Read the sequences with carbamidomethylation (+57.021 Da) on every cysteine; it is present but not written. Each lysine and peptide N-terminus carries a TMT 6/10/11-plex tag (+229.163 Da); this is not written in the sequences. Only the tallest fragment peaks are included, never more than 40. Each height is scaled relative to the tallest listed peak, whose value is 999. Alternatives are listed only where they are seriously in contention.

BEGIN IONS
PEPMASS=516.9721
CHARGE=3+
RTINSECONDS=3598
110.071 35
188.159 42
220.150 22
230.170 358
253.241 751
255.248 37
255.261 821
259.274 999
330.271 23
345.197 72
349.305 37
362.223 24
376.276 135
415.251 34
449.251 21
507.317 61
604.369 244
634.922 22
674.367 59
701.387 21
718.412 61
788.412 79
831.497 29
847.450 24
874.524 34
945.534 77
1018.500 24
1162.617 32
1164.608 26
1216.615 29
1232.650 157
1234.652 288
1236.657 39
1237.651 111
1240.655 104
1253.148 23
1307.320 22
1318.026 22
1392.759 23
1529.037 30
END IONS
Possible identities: {"DKENPMK": "90%"}
Modifications: only the fixed ones | Molecular formula: C59[13C]12H120N13[15N]3O19S | Mass error: -0.3 ppm | Matched intensity: 21% | Cleavages seen: 6 of 6 | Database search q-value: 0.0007 | Protein match: Tektin (MGAL_10B089700, A0A8B6FPY5) | Residues: 347-353 | Neutral mass: 1547.894 Da
Fragment ions: 376.276 y1, 507.317 y2, 604.369 y3, 718.412 y4, 847.450 y5, 345.197 b1, 831.497 b3, 945.534 b4, 701.387 y4-NH3, 230.170 tag ion

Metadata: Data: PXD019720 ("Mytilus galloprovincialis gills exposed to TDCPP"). Sample from Mytilus galloprovincialis. Conditions of this sample: run type: fraction series; material: gills; mixed conditions: control, solvent control (acetone) and TDCPP 10 µg/L at 7 and 28 days; extract: high pH reversed-phase peptide fraction; fraction: fraction 5. For digestion, trypsin was used. The instrument was LTQ Orbitrap Elite.